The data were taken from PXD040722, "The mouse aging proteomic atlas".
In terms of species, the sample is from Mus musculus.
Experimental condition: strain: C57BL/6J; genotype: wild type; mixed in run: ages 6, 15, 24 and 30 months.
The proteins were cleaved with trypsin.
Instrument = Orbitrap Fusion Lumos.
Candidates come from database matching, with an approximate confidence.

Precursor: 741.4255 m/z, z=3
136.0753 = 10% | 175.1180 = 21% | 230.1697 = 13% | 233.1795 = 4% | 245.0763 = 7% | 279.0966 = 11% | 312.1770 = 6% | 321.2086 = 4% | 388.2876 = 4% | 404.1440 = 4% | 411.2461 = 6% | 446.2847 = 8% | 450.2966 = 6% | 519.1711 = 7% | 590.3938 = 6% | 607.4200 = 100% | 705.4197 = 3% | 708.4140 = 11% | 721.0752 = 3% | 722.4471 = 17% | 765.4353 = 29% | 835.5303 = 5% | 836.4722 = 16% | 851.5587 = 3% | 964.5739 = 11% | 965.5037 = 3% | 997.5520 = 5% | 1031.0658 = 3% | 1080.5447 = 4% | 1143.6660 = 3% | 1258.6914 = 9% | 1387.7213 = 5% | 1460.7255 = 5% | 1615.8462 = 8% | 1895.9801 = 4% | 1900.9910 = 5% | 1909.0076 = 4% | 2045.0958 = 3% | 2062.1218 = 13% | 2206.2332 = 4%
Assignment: [+304.2071]-NK[+304.2071]YEDEIN[+0.9840]K[+304.2071]R
P(correct): 99%
Molecular formula: C79[13C]21H163N19[15N]6O30 | Intensity explained: 53% | Backbone bonds with an ion: 7 of 9 | Precursor neutral mass: 2221.255 Da | Order not shown by the fragments: N1-K2, Y3-E4
Identified fragments: 607.4200 -> y2, 175.1180 -> y1, 722.4471 -> y3, 964.5739 -> y5, 136.0753 -> Y immonium, 1258.6914 -> b5, 1615.8462 -> b8, 245.0763 -> internal-ED, 590.3938 -> y2-NH3, 835.5303 -> y4, 1387.7213 -> b6, 1143.6660 -> b4, 851.5587 -> b2, 705.4197 -> y3-NH3